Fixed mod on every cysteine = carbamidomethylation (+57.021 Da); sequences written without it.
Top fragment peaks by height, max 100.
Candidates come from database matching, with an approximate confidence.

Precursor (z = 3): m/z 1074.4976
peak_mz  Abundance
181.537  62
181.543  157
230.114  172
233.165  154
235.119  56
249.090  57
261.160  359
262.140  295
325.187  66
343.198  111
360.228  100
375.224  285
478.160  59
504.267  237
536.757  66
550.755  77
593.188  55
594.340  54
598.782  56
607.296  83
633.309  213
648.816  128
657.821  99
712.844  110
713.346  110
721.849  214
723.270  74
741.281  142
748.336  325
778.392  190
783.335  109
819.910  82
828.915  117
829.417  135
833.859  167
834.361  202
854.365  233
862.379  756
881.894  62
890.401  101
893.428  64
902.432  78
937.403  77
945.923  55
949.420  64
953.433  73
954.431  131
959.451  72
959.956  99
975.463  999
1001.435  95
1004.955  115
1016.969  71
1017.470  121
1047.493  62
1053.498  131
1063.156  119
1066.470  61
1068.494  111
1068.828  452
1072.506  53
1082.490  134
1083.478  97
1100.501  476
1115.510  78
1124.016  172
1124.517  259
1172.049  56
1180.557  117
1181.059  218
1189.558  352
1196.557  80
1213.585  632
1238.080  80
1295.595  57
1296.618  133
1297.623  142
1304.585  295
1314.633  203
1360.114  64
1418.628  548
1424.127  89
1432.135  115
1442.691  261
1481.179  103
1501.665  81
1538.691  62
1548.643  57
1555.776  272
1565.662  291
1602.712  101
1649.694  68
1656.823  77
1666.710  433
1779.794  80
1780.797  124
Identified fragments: 262.14: y2 +DK, 375.22: y3 +L, 504.27: y4 +E, 633.31: y5 +E, 748.34: y6 +D, 862.38: y7 +N, 975.46: y8 +L, 1189.56: y10 +DV, 1304.59: y11 +D, 1418.63: y12 +N, 1565.66: y13 +M(ox), 783.34: y13++, 1666.71: y14 +T, 833.86: y14++, 1779.79: y15 +L, 890.40: y15++, 954.43: y16++ +Q, 1004.96: y17++ +T, 1481.18: y25++, 261.16: b2 +LF, 360.23: b3 +V, 594.34: b5 +PH, 1001.44: b8 +CCS, 1100.50: b9 +V, 550.76: b9++, 1213.59: b10 +I, 607.30: b10++, 1314.63: b11 +T, 657.82: b11++, 1442.69: b12 +Q, 721.85: b12++, 1555.78: b13 +L, 778.39: b13++, 1656.82: b14 +T, 828.92: b14++, 902.43: b15++ +M(ox), 959.45: b16++ +N, 1016.97: b17++ +D, 1124.02: b19++ +DV, 1180.56: b20++ +L, 1424.13: b24++, 1501.67: y13-CH4SO, 1548.64: y13-NH3, 1602.71: y14-CH4SO, 1649.69: y14-NH3, 881.89: y15-NH3++, 945.92: y16-NH3++, 1082.49: b9-H2O, 1296.62: b11-H2O, 648.82: b11-H2O++, 712.84: b12-H2O++, 819.91: b14-H2O++, 893.43: b15-H2O++, 1115.51: b19-NH3++, 1172.05: b20-NH3++, 233.17: a2, 1072.51: a9, 1068.49: precursor-H2O+++, 1068.83: precursor-NH3+++, 230.11: internal TQ, 235.12: internal PH, 249.09: internal TM(ox), 325.19: internal ITQ-H2O, 343.20: internal ITQ, 478.16: internal TM(ox)ND, 741.28: internal PHCCSV, 713.35: b12-H2O++ M+1, 829.42: b14++ M+1, 834.36: y14++ M+1, 959.96: b16++ M+1, 1017.47: b17++ M+1, 1124.52: b19++ M+1, 1181.06: b20++ M+1, 1297.62: b11-H2O M+1, 1780.80: y15 M+1
Leading candidate: LFVPHCCSVITQLTM(ox)NDDVLNDEELDK
Reliability: high
Lower-ranked matches: none close
Mods: oxidation on M15
Elemental formula: C136H217N35O49S3
Monoisotopic mass: 3220.4727 Da
Error: -0.5 ppm
Matched intensity: 88%
Protein match: Proteasome activator complex subunit 4 (PSME4, Q14997)
Protein's organism: Homo sapiens
Order not shown by the fragments: L1-F2, P4-H5, C6-S8, D18-V19, D26-K27

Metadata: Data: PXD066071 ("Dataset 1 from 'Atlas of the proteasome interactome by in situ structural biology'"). This sample is of Homo sapiens origin. Experimental condition: treatment: in situ SDA crosslinking with UV; fraction: SEC fraction 5. The protease used was trypsin. MS used: Orbitrap Eclipse.